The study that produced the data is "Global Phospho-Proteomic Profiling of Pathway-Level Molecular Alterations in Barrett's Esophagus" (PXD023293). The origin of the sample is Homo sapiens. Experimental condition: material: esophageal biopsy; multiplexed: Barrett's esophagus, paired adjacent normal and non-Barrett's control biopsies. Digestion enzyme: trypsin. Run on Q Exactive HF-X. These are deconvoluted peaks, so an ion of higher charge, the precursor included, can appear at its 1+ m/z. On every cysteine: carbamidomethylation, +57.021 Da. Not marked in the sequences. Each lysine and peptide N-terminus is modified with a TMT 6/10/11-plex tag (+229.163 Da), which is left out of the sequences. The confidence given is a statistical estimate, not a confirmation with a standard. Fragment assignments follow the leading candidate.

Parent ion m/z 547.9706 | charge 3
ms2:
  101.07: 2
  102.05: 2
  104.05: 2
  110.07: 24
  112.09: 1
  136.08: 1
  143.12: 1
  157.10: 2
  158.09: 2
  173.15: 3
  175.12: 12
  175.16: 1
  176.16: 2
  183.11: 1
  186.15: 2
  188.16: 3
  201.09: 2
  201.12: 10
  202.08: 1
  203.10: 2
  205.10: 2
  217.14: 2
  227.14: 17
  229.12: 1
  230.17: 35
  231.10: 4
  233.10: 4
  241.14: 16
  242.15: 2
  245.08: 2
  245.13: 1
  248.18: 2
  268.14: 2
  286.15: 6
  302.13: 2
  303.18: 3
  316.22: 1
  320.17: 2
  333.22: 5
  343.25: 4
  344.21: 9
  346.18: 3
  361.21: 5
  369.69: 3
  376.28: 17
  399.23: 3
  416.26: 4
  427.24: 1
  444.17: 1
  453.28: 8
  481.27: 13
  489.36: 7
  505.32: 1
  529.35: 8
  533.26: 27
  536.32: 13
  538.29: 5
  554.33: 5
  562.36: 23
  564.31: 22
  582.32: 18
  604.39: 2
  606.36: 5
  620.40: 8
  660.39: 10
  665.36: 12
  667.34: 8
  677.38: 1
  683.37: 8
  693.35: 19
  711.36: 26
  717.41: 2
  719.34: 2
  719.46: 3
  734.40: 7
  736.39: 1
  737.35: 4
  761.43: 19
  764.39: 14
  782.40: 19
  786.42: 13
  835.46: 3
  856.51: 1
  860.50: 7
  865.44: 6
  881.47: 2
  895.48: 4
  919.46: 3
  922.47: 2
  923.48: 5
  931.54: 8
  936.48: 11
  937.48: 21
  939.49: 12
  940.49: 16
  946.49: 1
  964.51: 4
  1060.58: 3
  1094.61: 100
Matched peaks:
175.12: y1
303.18: y2
416.26: y3
529.35: y4
660.39: y5
761.43: y6
860.50: y7
931.54: y8
1060.58: y9
344.21: b2
481.27: b3
241.14: b3^2
582.32: b4
711.36: b5
782.40: b6
881.47: b7
158.09: y1-NH3
286.15: y2-NH3
399.23: y3-NH3
564.31: b4-H2O
693.35: b5-H2O
764.39: b6-H2O
964.51: b8-H2O
316.22: a2
453.28: a3
554.33: a4
683.37: a5
302.13: int(TEA)
346.18: int(TML)
101.07: Q immonium
102.05: E immonium
104.05: M immonium
110.07: H immonium
112.09: R-NH3 immonium
230.17: cleaved tag
Interpretation: GGHTEAVTMLLQR
P(correct): 99%
Modified residues: only the fixed ones
Precursor error: +1.7 ppm
Intensity explained: 44%
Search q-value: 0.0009
Source protein: 60 kDa lysophospholipase (ASPG, Q86U10)
Position in protein: 444-456
Organism: Homo sapiens
Neutral mass: 1640.890 Da